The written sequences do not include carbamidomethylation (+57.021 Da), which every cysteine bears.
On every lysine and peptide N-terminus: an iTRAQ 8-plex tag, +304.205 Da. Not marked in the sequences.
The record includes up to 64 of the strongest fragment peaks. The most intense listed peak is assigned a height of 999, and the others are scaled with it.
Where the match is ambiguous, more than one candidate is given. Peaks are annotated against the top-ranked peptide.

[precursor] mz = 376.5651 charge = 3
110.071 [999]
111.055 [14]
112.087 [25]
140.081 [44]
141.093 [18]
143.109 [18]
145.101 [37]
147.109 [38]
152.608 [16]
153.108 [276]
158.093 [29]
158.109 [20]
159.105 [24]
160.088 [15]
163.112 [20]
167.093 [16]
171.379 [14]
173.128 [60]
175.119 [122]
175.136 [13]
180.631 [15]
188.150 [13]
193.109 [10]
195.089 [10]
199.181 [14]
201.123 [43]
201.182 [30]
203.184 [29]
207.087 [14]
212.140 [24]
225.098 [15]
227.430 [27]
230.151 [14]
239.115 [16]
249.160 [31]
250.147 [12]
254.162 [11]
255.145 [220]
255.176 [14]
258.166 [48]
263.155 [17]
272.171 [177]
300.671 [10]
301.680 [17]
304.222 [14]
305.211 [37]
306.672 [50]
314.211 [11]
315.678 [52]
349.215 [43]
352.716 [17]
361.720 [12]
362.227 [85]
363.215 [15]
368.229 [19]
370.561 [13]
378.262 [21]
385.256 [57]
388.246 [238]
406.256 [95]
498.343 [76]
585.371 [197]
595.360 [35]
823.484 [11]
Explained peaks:
  175.12 y1 +R
  272.17 y2 +P
  385.26 y3 +I
  498.34 y4 +I
  585.37 y5 +S
  361.72 y6^2 +H
  406.26 b1 +T
  315.68 b3^2 +HS
  158.09 y1-NH3
  254.16 y2-H2O
  255.15 y2-NH3
  368.23 y3-NH3
  352.72 y6-H2O^2
  263.16 b2-H2O^2
  306.67 b3-H2O^2
  363.22 b4-H2O^2
  378.26 a1
  370.56 precursor-H2O^3
  173.13 int. SI-CO
  201.12 int. SI
  207.09 int. HS-H2O
  225.10 int. HS
  110.07 immonium H
  112.09 immonium R-NH3
  305.21 tag ion
ID: THSIIPR
Confidence: 0.99
PTMs: only the fixed ones
Formula: C43[13C]7H86N15[15N]O13
Precursor error: -2.7 ppm
Matched intensity: 64%
Bond coverage: 6 of 6
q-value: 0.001
Order taken from the database: none

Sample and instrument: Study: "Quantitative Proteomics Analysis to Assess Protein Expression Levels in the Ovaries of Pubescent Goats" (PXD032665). Derived from Capra hircus. Conditions of this sample: strain: Anhui white goat; material: ovary; itraq mix: prepubertal and pubertal ovaries. Proteolysis was carried out with trypsin. Tandem mass spectra were obtained on Q Exactive HF.